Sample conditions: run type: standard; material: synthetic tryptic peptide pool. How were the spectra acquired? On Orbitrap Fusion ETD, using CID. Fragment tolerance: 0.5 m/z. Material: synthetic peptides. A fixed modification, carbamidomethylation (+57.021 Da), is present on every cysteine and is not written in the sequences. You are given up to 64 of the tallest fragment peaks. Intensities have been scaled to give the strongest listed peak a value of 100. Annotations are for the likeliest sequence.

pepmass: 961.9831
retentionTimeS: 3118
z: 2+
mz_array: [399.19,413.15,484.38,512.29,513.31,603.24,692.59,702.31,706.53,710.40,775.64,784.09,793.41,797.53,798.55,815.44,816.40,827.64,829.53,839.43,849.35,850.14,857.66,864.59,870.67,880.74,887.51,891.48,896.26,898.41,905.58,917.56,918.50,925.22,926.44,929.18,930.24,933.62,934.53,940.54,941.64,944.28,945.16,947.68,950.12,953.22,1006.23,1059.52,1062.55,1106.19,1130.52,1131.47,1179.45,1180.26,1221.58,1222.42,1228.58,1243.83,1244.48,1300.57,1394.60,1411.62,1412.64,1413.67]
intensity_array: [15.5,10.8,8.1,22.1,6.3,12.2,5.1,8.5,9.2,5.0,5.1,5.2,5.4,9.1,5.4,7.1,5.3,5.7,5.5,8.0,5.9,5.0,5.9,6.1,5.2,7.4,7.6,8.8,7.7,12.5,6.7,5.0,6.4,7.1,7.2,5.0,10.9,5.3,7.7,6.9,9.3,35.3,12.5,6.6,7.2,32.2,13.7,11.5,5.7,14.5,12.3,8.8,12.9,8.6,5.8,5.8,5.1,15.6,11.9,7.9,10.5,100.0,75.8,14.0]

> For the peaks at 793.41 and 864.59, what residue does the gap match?
They sit 71.18 apart, and that matches alanine (A) (residue mass 71.04).

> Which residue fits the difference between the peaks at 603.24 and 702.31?
A difference of 99.07 is observed; it matches valine (V), residue mass 99.07.

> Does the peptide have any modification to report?
Yes, report oxidation on M14.

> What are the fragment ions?
603.24 [y5], 702.31 [y6 +V], 815.44 [y7 +L], 944.28 [y8 +E], 1059.52 [y9 +D], 1130.52 [y10 +A], 1411.62 [y13 +PAL], 706.53 [y13^2], 905.58 [y17^2], 399.19 [b4], 512.29 [b5 +I], 793.41 [b8 +PAL], 864.59 [b9 +A], 1221.58 [b12 +DEL], 926.44 [y8-18], 1394.60 [y13-17], 484.38 [a5], 953.22 [p-18^2], 513.31 [b5 iso1], 945.16 [y8 iso1], 1131.47 [y10 iso1], 1412.64 [y13 iso1]

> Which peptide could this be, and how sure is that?
LVDAIPALADELVM[Oxidation]EHGN
Reliability: 99%

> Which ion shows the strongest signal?
The signal at m/z 1411.62 corresponds to y13, namely the last 13 residues (PALADELVMEHGN), charge 1+.

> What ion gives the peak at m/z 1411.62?
m/z 1411.62 is due to y13, that is, the last 13 residues (PALADELVMEHGN), charge 1+.